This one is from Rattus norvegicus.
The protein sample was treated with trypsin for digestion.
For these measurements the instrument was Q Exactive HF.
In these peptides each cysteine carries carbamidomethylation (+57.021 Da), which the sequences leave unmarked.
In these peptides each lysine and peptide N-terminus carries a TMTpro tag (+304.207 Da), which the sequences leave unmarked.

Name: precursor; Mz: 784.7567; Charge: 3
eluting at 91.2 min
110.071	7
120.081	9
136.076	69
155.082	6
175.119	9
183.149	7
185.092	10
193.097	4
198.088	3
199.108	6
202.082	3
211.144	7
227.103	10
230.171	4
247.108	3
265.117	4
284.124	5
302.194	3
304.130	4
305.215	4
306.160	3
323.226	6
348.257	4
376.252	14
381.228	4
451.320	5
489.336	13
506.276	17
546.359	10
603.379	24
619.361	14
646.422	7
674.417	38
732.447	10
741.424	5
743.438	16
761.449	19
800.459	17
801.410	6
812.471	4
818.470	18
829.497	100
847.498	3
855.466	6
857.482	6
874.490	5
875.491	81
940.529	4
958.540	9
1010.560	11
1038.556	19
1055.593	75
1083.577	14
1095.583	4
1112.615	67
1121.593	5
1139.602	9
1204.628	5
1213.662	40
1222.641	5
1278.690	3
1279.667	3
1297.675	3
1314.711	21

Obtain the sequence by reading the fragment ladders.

For precursor m/z 784.7567 and charge 3+: neutral mass 2351.248 Da.

We read the y series from the C-terminus, starting from water plus a proton (19.018):
y1 175.119: +156.101 = R
y2 306.160: +131.041 = M
y4 506.276: +200.116 = a gap that fits L/I + S, or T + V (order open)
y5 619.361: +113.085 = L/I
y6 732.447: +113.086 = L/I
y7 829.497: +97.050 = P
y8 958.540: +129.043 = E
y9 1055.593: +97.053 = P
y10 1112.615: +57.022 = G
y11 1213.662: +101.047 = T
y12 1314.711: +101.049 = T
Remainder from the last y ion to MH+: 1037.54 = an open gap

b series (read from the N-terminus; start 1.007, a proton):
b1 376.252: +375.245 = A with the terminal +304.21
b2 489.336: +113.084 = L/I
b3 546.359: +57.023 = G
b4 603.379: +57.020 = G
b5 674.417: +71.038 = A
b6 761.449: +87.032 = S
b7 818.470: +57.021 = G
b8 875.491: +57.021 = G
b9 1038.556: +163.065 = Y
b10 1139.602: +101.046 = T
b12 1297.675: +158.073 = a gap that fits A + S, or G + T (order open)

Reading, N- to C-terminus: ALGGASGGYTTGPEPLL[200.116]MR (unresolved stretches are given as masses). Each L may be isoleucine.

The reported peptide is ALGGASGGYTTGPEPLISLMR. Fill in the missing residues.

- SL: calculated 200.116, observed 200.116
The peptide's calculated mass is 2351.248 Da.

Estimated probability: 99%
Explained peaks: 136.076 Y immonium, 155.082 int(GP), 175.119 y1, 183.149 int(PL-CO), 199.108 int(PE-CO), 202.082 int(SGG), 211.144 int(PL), 227.103 int(PE), 247.108 int(YT-H2O), 265.117 int(YT), 284.124 int(GPE), 305.215 intact tag, 306.160 y2, 348.257 a1, 376.252 b1, 489.336 b2, 506.276 y4, 546.359 b3, 603.379 b4, 619.361 y5, 646.422 a5, 674.417 b5, 732.447 y6, 743.438 b6-H2O, 761.449 b6, 800.459 b7-H2O, 812.471 y7-NH3, 818.470 b7, 829.497 y7, 847.498 a8, 857.482 b8-H2O, 875.491 b8, 940.529 y8-H2O, 958.540 y8, 1010.560 a9, 1038.556 b9, 1055.593 y9, 1095.583 y10-NH3, 1112.615 y10, 1121.593 b10-H2O, 1139.602 b10, 1213.662 y11, 1222.641 b11-H2O, 1279.667 b12-H2O, 1297.675 b12, 1314.711 y12